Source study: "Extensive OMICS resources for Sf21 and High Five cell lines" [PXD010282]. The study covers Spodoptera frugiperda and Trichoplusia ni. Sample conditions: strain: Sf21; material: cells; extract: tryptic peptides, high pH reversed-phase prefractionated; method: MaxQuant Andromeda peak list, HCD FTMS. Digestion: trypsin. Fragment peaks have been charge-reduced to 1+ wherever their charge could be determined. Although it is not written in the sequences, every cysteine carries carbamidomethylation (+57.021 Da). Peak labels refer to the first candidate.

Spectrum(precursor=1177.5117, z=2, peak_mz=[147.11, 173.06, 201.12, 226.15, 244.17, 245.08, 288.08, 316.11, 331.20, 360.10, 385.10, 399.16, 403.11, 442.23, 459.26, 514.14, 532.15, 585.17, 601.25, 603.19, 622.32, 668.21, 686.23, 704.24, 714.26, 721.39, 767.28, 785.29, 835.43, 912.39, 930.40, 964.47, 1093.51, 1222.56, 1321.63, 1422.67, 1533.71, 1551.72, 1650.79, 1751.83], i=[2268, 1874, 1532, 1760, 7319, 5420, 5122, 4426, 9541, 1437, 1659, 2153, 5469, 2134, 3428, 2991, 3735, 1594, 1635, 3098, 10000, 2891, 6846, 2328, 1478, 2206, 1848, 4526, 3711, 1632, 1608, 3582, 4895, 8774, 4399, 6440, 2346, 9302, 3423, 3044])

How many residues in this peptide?
Peptide length = 21 residues.

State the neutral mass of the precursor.
2353.009 Da = 2 × (m/z − 1.00728).

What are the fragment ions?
{"y1": 147.11, "y2": 244.17, "y3": 331.20, "y4": 459.26, "y5": 622.32, "y6": 721.39, "y7": 835.43, "y8": 964.47, "y9": 1093.51, "y10": 1222.56, "y11": 1321.63, "y12": 1422.67, "y13": 1551.72, "y14": 1650.79, "y15": 1751.83, "b2": 173.06, "b3": 288.08, "b4": 403.11, "b5": 532.15, "b6": 603.19, "b7": 704.24, "y2-H2O": 226.15, "y4-NH3": 442.23, "y13-H2O": 1533.71, "b4-H2O": 385.10, "b5-H2O": 514.14, "b6-H2O": 585.17, "b7-H2O": 686.23, "b8-H2O": 785.29, "internal TV": 201.12, "internal DE": 245.08, "internal DEA": 316.11, "internal DDE": 360.10}

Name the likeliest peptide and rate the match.
DGDDEATVETVEEENVYQSPK [99%]

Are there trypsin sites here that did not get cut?
None present.